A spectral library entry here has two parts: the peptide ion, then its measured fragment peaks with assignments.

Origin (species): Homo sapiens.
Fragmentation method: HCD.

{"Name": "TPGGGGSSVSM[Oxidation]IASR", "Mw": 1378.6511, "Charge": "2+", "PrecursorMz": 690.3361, "ms2": [[153.103,2],[155.082,10,"int. PG"],[171.113,33,"a2"],[175.120,6,"y1"],[199.109,20,"b2"],[212.104,6,"int. PGG"],[229.093,2,"int. GGGG"],[238.119,6,"b3-H2O"],[253.985,4],[256.129,14,"b3"],[258.147,3],[262.152,5,"y2"],[269.126,2,"int. PGGG"],[279.885,2],[281.978,3],[284.010,2],[300.855,2],[313.025,14],[313.150,10,"b4"],[326.144,4,"int. PGGGG"],[333.188,16,"y3"],[352.162,6,"b5-H2O"],[366.980,3],[370.174,5,"b5"],[409.182,4,"b6-H2O"],[413.271,3],[426.206,3],[446.272,5,"y4"],[529.308,5,"y5-CH4SO"],[593.312,4,"y5"],[595.235,4],[607.813,48,"y14-CH4SO++"],[608.204,5],[616.341,14,"y6-CH4SO"],[618.808,4],[630.804,11,"y14-H2O++"],[639.811,100,"y14++"],[649.335,4],[658.335,81,"prec-CH4SO++"],[672.307,3],[678.937,3],[680.343,29,"y6"],[681.335,27,"prec-H2O++"],[715.410,5,"y7-CH4SO"],[779.408,11,"y7"],[802.444,12,"y8-CH4SO"],[858.358,3],[866.443,19,"y8"],[889.470,4],[946.494,11,"y10-CH4SO"],[947.509,5],[953.471,13,"y9"],[1003.527,6,"y11-CH4SO"],[1010.497,10,"y10"],[1060.537,16,"y12-CH4SO"],[1067.518,12,"y11"],[1068.538,3],[1117.564,28,"y13-CH4SO"],[1124.542,20,"y12"],[1125.531,5],[1181.564,38,"y13"],[1297.477,3],[1421.527,4],[1426.318,4]]}
Confidence: 99%